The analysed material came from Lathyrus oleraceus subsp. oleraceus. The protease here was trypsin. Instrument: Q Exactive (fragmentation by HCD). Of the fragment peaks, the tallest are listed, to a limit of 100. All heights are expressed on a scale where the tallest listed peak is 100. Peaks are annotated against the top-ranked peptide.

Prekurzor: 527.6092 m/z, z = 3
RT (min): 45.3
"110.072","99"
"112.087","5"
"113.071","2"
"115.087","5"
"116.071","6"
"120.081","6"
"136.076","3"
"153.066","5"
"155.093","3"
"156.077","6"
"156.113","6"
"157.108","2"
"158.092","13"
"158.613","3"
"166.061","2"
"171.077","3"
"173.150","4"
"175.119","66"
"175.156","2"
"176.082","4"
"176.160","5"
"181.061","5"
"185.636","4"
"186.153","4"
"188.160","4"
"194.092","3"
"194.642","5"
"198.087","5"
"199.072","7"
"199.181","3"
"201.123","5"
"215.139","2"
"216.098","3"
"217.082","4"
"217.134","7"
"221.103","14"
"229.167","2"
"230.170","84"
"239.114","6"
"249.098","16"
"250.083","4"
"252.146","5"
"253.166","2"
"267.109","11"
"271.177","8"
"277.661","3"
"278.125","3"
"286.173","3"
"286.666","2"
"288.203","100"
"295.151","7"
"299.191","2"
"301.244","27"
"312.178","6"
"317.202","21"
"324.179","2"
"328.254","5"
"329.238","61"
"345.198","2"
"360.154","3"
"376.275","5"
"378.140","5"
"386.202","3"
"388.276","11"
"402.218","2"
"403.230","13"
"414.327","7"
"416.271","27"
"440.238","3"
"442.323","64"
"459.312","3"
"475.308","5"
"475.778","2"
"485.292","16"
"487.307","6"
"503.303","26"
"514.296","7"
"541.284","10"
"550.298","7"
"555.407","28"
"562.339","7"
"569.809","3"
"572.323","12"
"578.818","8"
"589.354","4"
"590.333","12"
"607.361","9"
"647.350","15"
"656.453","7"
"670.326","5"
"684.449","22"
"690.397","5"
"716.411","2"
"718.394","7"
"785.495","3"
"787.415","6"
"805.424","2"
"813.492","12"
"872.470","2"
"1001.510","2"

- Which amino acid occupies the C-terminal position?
  Arginine, symbol R.

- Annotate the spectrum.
  112.09 [immonium R-NH3], 120.08 [immonium F], 157.11 [y1-H2O], 158.09 [y1-NH3], 175.12 [y1], 230.17 [cleaved tag], 271.18 [y2-NH3], 288.20 [y2], 317.20 [b1], 324.18 [y5^2], 360.15 [int(PFN[+0.9840])], 386.20 [y3-NH3], 388.28 [a2], 403.23 [y3], 416.27 [b2], 475.31 [a3], 485.29 [b3-H2O], 503.30 [b3], 550.30 [y4], 562.34 [a4], 572.32 [b4-H2O], 590.33 [b4], 647.35 [y5], 690.40 [a5], 718.39 [b5], 787.42 [b6-H2O], 805.42 [b6]

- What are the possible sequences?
  [+229.1629]-SVSSQSEPFN[+0.9840]LR (firm, 99%)

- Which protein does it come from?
  Cupin type-1 domain-containing protein (KIW84_050644, A0A9D4WHZ2, Pisum sativum), residues 246 to 257.